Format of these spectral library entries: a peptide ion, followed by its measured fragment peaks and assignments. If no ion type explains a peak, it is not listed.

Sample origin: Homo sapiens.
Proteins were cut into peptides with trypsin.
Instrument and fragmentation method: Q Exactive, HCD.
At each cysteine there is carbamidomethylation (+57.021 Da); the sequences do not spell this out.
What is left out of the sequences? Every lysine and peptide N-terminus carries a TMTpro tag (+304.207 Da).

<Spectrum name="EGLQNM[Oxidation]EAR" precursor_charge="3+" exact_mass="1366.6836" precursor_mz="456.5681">
<mz>101.071 102.055 112.087 157.108 158.092 173.092 175.119 183.076 201.087 229.129 246.156 305.214 330.111 348.122 357.188 375.198 406.261 434.257 458.236 463.283 473.268 491.278 522.234 572.278 576.367 604.362 636.277 700.337 732.420 747.308 764.335</mz>
<intensity>192 55 49 15 117 34 281 22 26 64 335 113 125 20 72 120 73 417 101 56 61 999 50 274 192 200 74 87 36 30 15</intensity>
<annotation>"imm(Q)" "imm(E)" "imm(R-NH3)" "y1-H2O+" "y1-NH3+" "int(EA-CO)" "y1+" "int(EA-H2O)" "int(EA)" "y2-NH3+" "y2+" "cleaved tag" "int(M[Oxidation]EA-H2O)" "int(M[Oxidation]EA)" "y3-H2O+" "y3+" "a1+" "b1+" "y4-CH4SO+" "a2+" "b2-H2O+" "b2+" "y4+" "y5-CH4SO+" "a3+" "b3+" "y5+" "y6-CH4SO+" "b4+" "y6-NH3+" "y6+"</annotation>
</Spectrum>
Estimated probability: 99%

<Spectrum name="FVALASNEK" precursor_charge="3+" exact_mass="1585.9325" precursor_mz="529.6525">
<mz>102.056 120.081 141.066 143.118 157.134 159.077 171.113 184.072 185.129 202.082 216.098 226.083 226.164 244.093 281.680 305.214 424.289 451.320 452.284 523.356 551.352 562.353 580.363 594.394 622.389 677.379 694.406 707.477 735.473 764.413 781.437 806.510 835.452 852.477 875.532</mz>
<intensity>53 117 24 25 37 36 25 16 36 50 26 24 18 15 14 201 97 491 412 71 520 67 135 58 999 50 49 31 246 52 49 41 20 20 25</intensity>
<annotation>"imm(E)" "imm(F)" "int(AS-H2O)" "int(VA-CO)" "int(AL-CO)" "int(AS)" "int(VA)" "int(SN-H2O)" "int(AL)" "int(SN)" "int(NE-CO)" "int(NE-H2O)" "y1++" "int(NE)" "y2-H2O++" "cleaved tag" "a1+" "y1+" "b1+" "a2+" "b2+" "y2-H2O+" "y2+" "a3+" "b3+" "y3-NH3+" "y3+" "a4+" "b4+" "y4-NH3+" "y4+" "b5+" "y5-NH3+" "y5+" "b6-H2O+"</annotation>
</Spectrum>
Estimated probability: 99%

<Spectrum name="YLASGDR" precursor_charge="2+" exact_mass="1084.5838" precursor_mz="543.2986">
<mz>112.087 136.076 157.108 158.092 175.119 260.087 273.119 290.146 305.213 330.140 331.124 347.166 417.172 434.200 440.283 468.278 488.210 505.235 553.367 581.361 601.294 618.320 652.398 739.428 911.478</mz>
<intensity>107 200 20 227 999 57 108 23 111 93 38 52 103 64 78 231 61 77 27 177 39 90 109 25 37</intensity>
<annotation>"imm(R-NH3)" "imm(Y)" "y1-H2O+" "y1-NH3+" "y1+" "int(SGD)" "y2-NH3+" "y2+" "cleaved tag" "y3-NH3+" "int(ASGD)" "y3+" "y4-NH3+" "y4+" "a1+" "b1+" "y5-NH3+" "y5+" "a2+" "b2+" "y6-NH3+" "y6+" "b3+" "b4+" "b6+"</annotation>
</Spectrum>
Estimated probability: 99%

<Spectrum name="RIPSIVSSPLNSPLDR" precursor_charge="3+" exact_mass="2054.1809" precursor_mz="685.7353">
<mz>112.087 157.098 157.108 158.093 167.082 175.119 183.149 185.092 211.144 231.162 273.120 280.166 290.146 298.176 305.215 325.187 326.171 379.746 412.220 413.201 436.289 456.252 461.316 483.257 485.823 500.283 520.333 529.340 557.374 563.849 570.288 572.855 587.315 612.375 621.381 677.923 680.063 701.359 734.945 741.459 758.486 778.461 814.443 843.575 854.543 871.570 894.471 911.496 980.508 998.527 1085.560 1116.708 1126.692 1144.703 1184.629 1481.798 1594.881</mz>
<intensity>121 68 45 107 54 999 267 105 136 152 74 64 46 79 44 108 114 169 67 34 121 39 50 171 129 229 64 157 209 151 38 217 149 34 34 109 43 269 91 162 44 38 139 109 85 60 42 389 94 133 323 97 34 53 135 165 43</intensity>
<annotation>"imm(R-NH3)" "int(PS-CO)" "y1-H2O+" "y1-NH3+" "int(PS-H2O)" "y1+" "int(IP-CO)" "int(PS)" "int(IP)" "b1++" "y2-NH3+" "int(IPS-H2O)" "y2+" "int(IPS)" "cleaved tag" "int(PLN)" "int(PLD)" "b4++" "int(SPLN)" "int(SPLD)" "b5++" "y8++" "b1+" "y4-NH3+" "b6++" "y4+" "b7-H2O++" "b7++" "b2-NH3+" "b8-H2O++" "y5-NH3+" "b8++" "y5+" "b9-H2O++" "b9++" "b10++" "prec-NH3+++" "y6+" "b11++" "b4-NH3+" "b4+" "b12++" "y7+" "a5+" "b5-NH3+" "b5+" "y8-NH3+" "y8+" "y9-H2O+" "y9+" "y10+" "a8+" "b8-H2O+" "b8+" "y11+" "y14+" "y15+"</annotation>
</Spectrum>
Estimated probability: 99%